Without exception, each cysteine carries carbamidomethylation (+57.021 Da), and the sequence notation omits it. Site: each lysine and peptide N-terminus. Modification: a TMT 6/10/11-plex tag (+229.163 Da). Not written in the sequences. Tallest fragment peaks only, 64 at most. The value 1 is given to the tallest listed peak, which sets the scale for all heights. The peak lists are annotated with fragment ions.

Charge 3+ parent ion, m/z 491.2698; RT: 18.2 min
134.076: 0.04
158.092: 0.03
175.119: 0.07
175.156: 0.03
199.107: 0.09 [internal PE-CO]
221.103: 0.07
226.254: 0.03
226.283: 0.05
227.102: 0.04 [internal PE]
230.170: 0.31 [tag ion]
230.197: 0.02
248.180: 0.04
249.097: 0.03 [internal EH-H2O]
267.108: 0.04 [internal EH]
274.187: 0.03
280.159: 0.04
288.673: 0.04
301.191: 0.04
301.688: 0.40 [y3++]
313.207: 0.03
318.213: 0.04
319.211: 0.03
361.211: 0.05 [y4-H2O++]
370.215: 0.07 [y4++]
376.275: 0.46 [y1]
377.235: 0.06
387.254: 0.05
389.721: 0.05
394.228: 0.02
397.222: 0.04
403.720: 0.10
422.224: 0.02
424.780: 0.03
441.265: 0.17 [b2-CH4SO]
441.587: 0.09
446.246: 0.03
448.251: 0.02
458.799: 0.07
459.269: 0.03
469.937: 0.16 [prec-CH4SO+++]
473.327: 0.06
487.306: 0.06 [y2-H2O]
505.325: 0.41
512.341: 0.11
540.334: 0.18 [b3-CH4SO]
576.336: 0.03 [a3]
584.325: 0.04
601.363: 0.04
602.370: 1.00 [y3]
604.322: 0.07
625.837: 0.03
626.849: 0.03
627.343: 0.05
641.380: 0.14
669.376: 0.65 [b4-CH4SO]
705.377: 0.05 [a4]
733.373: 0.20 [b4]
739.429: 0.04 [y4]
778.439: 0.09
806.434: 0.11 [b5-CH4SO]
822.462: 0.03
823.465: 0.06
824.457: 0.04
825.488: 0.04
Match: M[Oxidation]QVEHPEK
Est. probability: 99%
Lower-ranked matches: none
Theoretical neutral mass: 1470.7906 Da
Share of listed intensity explained: 63%
Bond coverage: 3 of 7
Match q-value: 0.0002
Organism: Homo sapiens

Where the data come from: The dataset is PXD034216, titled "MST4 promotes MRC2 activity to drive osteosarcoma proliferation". The specimen is from Homo sapiens. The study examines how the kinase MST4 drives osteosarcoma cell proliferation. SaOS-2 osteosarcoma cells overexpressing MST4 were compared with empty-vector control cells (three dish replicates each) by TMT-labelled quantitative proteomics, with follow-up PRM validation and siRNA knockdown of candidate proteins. Enzymatic digestion was performed using trypsin. Instrument: Orbitrap Fusion; fragmentation: HCD.